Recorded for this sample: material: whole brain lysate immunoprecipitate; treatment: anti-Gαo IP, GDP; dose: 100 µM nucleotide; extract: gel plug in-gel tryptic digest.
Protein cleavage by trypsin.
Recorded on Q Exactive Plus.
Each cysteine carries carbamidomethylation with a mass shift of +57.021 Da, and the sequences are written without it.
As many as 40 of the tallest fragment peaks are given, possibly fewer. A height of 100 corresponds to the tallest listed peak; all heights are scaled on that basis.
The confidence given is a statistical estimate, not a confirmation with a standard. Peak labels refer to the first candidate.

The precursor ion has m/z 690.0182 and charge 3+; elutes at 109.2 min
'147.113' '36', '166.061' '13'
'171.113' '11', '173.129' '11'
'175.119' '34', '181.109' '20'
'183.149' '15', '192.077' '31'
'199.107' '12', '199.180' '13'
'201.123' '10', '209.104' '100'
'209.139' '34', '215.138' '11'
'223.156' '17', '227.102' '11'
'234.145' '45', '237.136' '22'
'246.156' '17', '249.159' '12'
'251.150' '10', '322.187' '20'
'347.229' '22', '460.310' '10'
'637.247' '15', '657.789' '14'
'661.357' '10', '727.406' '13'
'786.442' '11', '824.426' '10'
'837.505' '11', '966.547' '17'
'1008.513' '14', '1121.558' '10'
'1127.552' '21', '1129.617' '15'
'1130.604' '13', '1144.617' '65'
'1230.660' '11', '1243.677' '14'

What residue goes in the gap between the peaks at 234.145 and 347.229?
The distance between the peaks is 113.084, which fits the residue mass of leucine or isoleucine (L/I), 113.084.

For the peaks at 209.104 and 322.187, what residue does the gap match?
Observed 113.083, residue mass 113.084, matched to leucine or isoleucine (L/I).

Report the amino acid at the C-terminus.
Lysine (K).

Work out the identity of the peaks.
m/z 147.113: y1
m/z 234.145: y2
m/z 347.229: y3
m/z 460.310: y4
m/z 837.505: y7
m/z 966.547: y8
m/z 1129.617: y9
m/z 1230.660: y10
m/z 209.104: b2
m/z 322.187: b3
m/z 657.789: b11-H2O++
m/z 181.109: a2
m/z 173.129: int. LS-CO
m/z 201.123: int. LS
m/z 215.138: int. TL
m/z 223.156: int. HL-CO
m/z 251.150: int. HL

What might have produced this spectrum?
1. AHLEYSHTYETLYILSK | 99%

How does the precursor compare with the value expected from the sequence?
theoretical_mz=690.0177; error=+0.7 ppm.